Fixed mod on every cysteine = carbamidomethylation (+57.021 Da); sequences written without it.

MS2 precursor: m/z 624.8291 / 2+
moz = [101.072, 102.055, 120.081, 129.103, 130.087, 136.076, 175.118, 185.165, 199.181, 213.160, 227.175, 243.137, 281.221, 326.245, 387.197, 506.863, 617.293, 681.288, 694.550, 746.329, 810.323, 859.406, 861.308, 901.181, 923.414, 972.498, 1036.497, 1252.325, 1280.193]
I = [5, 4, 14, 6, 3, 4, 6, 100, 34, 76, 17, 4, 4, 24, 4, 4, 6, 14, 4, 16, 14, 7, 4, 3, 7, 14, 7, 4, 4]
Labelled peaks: 175.118 y1 +R; 681.288 y5; 810.323 y6 +E; 923.414 y7 +L; 1036.497 y8 +L; 213.160 b2 +LV; 326.245 b3 +L; 387.197 y3-64; 617.293 y5-64; 746.329 y6-64; 972.498 y8-64; 185.165 a2; 199.181 int(LL-28); 227.175 int(LL); 102.055 Imm-E
Suggested sequence: LVLLETEEM[Oxidation]R
Est. probability: 99%
Mods: oxidation on M9
Formula: C53H93N13O19S
Precursor mass error: +0.4 ppm
Bonds covered: 5 of 9
Neutral mass: 1247.644 Da
Order not fixed by the main ion series: L1-V2, T6-M9

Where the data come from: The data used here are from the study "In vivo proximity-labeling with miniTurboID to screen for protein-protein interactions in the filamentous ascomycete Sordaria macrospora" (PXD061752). The sample originates from Sordaria macrospora. Mycelium grown 3 days in BMM, biotin pulse; lysis, Strep-Tactin affinity capture of biotinylated proteins, SDS-PAGE, in-gel trypsin digestion, C18 StageTips; nanoLC C18 on Q Exactive HF, data-dependent top10 HCD; MaxQuant LFQ. Experimental condition: material: mycelium, biotin affinity-enriched proteins; medium: Biomalt maize medium. For digestion, trypsin was used. Analysis was carried out on Q Exactive HF. These are deconvoluted peaks, so an ion of higher charge, the precursor included, can appear at its 1+ m/z.